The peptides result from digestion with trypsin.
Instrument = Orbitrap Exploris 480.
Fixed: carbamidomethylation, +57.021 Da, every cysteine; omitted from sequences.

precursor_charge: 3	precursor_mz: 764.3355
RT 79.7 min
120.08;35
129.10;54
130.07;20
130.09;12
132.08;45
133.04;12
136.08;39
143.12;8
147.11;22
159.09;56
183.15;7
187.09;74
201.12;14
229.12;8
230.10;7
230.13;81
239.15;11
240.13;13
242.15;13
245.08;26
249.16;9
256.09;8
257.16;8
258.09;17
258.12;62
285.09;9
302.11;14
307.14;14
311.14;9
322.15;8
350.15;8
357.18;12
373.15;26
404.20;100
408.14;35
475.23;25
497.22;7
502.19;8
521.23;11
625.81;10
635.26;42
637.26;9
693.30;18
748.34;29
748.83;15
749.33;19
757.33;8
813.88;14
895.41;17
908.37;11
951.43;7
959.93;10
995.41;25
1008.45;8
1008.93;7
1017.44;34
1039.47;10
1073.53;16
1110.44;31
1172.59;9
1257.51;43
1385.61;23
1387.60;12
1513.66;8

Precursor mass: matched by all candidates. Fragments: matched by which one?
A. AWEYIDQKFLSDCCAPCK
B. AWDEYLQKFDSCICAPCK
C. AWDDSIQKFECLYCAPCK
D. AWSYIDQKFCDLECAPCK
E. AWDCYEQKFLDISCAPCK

B - AWDEYLQKFDSCICAPCK.

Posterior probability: 0.99
Fragment annotation: 120.08 (immonium F), 129.10 (y(1)-H2O), 130.09 (y(1)-NH3), 133.04 (immonium C(cam)), 136.08 (immonium Y), 147.11 (y(1)), 159.09 (immonium W), 230.10 (PC-CO internal), 230.13 (a(2)), 242.15 (LQ internal), 245.08 (DE internal), 257.16 (QK internal), 258.09 (PC internal), 258.12 (b(2)), 302.11 (WD internal), 307.14 (y(2)), 373.15 (b(3)), 404.20 (y(3)), 408.14 (DEY internal), 475.23 (y(4)), 502.19 (b(4)), 521.23 (DEYL internal), 635.26 (y(5)), 693.30 (y(11)^2), 748.34 (y(6)), 748.83 (y(12)-NH3^2), 749.33 (y(12)-NH3^2+i), 757.33 (y(12)^2), 813.88 (y(13)^2), 895.41 (y(14)^2), 908.37 (y(7)), 959.93 (y(15)^2), 995.41 (y(8)), 1008.45 (y(16)-H2O^2), 1008.93 (y(16)-NH3^2), 1017.44 (y(16)^2), 1110.44 (y(9)), 1257.51 (y(10)), 1385.61 (y(11)), 1513.66 (y(12))